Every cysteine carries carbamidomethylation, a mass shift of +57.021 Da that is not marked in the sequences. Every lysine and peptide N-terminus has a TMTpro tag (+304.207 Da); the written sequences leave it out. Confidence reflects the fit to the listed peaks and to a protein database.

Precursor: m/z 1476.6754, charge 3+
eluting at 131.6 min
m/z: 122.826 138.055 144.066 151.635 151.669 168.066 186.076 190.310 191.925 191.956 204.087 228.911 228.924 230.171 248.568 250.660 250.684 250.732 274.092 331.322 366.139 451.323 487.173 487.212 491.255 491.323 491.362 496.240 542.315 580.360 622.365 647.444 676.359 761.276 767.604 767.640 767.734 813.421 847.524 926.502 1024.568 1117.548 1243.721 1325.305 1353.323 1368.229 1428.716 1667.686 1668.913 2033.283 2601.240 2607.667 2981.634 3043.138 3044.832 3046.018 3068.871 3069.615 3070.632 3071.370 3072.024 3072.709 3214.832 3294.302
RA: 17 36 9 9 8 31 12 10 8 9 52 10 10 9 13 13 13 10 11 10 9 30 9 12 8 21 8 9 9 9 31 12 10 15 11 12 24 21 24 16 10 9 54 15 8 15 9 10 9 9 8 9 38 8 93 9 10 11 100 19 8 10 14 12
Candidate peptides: not identified
Measured neutral mass: 4427.004 Da

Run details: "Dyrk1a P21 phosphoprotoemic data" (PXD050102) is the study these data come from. The sample was obtained from Mus musculus. Sample conditions: material: whole brain; time: postnatal day 21; extract: phosphopeptide immunoaffinity enrichment. Digestion enzyme: trypsin. The measurements used Orbitrap Fusion as the mass spectrometer and HCD for fragmentation.